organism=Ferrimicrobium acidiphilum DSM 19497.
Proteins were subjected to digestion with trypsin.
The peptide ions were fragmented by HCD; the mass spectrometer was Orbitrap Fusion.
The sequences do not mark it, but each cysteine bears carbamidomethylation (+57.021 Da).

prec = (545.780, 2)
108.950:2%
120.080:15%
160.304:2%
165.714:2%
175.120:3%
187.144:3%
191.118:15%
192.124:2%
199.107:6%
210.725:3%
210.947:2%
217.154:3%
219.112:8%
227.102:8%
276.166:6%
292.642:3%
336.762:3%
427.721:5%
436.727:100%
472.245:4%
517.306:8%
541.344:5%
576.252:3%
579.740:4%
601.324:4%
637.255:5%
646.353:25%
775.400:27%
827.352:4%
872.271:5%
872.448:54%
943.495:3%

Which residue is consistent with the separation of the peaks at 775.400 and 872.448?
Observed 97.048, residue mass 97.053, matched to proline (P).

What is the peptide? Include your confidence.
  FAPEEQLTR, 99%

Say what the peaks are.
imm F 120.080
y1+ 175.120
a2+ 191.118
internal PE-CO 199.107
b2+ 219.112
internal PE 227.102
y2+ 276.166
y7-H2O++ 427.721
y7++ 436.727
y8++ 472.245
y4+ 517.306
y5+ 646.353
y6+ 775.400
y7+ 872.448
y8+ 943.495

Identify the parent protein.
DNA ligase (ligA, A0A0D8FYL9), residues 301 to 309.

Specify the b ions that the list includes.
b2.